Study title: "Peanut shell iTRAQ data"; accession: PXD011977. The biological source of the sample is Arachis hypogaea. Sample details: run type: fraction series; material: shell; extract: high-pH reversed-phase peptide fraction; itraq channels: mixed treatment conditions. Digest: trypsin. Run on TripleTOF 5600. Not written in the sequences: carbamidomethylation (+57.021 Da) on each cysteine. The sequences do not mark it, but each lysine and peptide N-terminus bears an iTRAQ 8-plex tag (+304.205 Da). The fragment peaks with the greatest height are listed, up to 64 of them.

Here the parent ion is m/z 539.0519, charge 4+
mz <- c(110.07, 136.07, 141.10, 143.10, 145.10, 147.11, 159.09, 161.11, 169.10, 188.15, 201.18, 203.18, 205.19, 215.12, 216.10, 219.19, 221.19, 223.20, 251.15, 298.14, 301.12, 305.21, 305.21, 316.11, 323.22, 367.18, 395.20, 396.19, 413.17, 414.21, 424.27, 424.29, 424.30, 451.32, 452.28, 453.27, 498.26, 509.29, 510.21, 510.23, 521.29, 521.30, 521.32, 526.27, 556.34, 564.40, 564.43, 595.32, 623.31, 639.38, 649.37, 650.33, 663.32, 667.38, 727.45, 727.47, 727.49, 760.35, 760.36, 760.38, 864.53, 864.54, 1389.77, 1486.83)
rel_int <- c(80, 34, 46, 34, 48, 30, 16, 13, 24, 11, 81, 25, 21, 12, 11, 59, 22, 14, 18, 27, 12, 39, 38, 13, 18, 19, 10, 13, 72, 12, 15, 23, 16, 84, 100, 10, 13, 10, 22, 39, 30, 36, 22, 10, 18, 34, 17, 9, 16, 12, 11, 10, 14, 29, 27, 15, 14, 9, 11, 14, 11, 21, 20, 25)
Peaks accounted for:
451.32,y1
564.40,y2
727.47,y3
864.53,y4
1389.77,y9
1486.83,y10
452.28,b1
667.38,b3
521.30,b2-H2O
649.37,b3-H2O
650.33,b3-NH3
424.29,a1
639.38,a3
298.14,internal-PAE
413.17,internal-PAED
623.31,internal-PPAEDI
136.07,immonium Y
Assignment: FSQPPAEDIHYIK, probability 99%
Molecular formula: C86[13C]14H153N23[15N]2O27; Precursor error: +0.3 ppm; Residues whose order the peaks leave open: S2-Q3, P5-I9